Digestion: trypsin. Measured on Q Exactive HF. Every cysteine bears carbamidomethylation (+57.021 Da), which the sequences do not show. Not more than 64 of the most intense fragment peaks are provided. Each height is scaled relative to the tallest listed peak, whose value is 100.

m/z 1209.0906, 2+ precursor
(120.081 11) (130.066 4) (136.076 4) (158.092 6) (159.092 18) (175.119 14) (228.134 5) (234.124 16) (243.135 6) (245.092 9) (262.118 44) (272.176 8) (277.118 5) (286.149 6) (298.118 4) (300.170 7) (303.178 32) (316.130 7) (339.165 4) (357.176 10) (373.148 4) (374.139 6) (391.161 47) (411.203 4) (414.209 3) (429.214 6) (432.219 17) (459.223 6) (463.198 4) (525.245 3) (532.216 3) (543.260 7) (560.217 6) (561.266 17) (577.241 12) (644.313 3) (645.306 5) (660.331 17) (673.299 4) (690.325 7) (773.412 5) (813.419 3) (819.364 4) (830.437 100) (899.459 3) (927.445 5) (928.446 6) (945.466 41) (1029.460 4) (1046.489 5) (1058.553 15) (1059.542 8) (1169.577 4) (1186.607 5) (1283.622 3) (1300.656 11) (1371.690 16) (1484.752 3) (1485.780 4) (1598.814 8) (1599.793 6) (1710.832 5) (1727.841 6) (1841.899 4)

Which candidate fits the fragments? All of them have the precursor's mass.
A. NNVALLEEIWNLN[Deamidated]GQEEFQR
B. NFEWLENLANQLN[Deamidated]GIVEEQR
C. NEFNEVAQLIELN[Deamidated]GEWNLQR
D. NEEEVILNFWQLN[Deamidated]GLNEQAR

B, which is NFEWLENLANQLN[Deamidated]GIVEEQR. Matched b and y fragment ions: 2 for A, 21 for B, 4 for C and 1 for D.

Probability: 99%
Explained peaks: 120.081 -> F immonium | 158.092 -> y1-NH3 | 159.092 -> W immonium | 175.119 -> y1 | 228.134 -> internal NL | 234.124 -> a2 | 243.135 -> internal LE | 245.092 -> b2-NH3 | 262.118 -> b2 | 272.176 -> internal WL-CO | 277.118 -> internal FE | 286.149 -> y2-NH3 | 298.118 -> internal EW-H2O | 300.170 -> internal WL | 303.178 -> y2 | 316.130 -> internal EW | 339.165 -> internal LEN-H2O | 357.176 -> internal LEN | 373.148 -> b3-H2O | 374.139 -> b3-NH3 | 391.161 -> b3 | 411.203 -> internal EWL-H2O | 414.209 -> y3-H2O | 429.214 -> internal EWL | 432.219 -> y3 | 463.198 -> internal FEW | 543.260 -> y4-H2O | 560.217 -> b4-NH3 | 561.266 -> y4 | 577.241 -> b4 | 660.331 -> y5 | 673.299 -> b5-NH3 | 690.325 -> b5 | 773.412 -> y6 | 813.419 -> y7-NH3 | 819.364 -> b6 | 830.437 -> y7 | 927.445 -> y8-H2O | 928.446 -> y8-NH3 | 945.466 -> y8 | 1029.460 -> b8-NH3 | 1046.489 -> b8 | 1058.553 -> y9 | 1169.577 -> y10-NH3 | 1186.607 -> y10 | 1283.622 -> y11-NH3 | 1300.656 -> y11 | 1371.690 -> y12 | 1484.752 -> y13 | 1598.814 -> y14 | 1710.832 -> y15-NH3 | 1727.841 -> y15